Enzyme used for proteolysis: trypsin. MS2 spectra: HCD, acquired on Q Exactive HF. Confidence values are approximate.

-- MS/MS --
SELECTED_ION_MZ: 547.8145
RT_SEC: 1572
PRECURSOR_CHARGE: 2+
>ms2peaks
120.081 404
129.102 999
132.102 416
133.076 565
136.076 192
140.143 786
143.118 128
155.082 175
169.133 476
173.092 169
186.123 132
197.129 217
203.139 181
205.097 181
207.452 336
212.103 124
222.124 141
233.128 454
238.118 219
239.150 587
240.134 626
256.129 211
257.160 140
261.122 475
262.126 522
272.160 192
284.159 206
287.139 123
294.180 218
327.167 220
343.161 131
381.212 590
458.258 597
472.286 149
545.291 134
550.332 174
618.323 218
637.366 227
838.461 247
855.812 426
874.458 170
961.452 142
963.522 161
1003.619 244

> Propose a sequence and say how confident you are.
KQPPVSPGTAL
Est. probability: 0.99

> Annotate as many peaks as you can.
132.102 → y1
203.139 → y2
238.118 → int PGT-H2O
239.150 → b2-H2O
240.134 → b2-NH3
256.129 → int PGT
257.160 → b2
284.159 → int PVS
294.180 → int PPV
327.167 → int PGTA
343.161 → int SPGT
381.212 → int PPVS
458.258 → y5
545.291 → y6
550.332 → b5
637.366 → b6
838.461 → y9
963.522 → b10

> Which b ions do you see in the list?
b2, b5, b6 and b10.

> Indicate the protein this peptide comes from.
High mobility group protein HMG-I/HMG-Y (HMGA1, P17096), residues 31 to 41.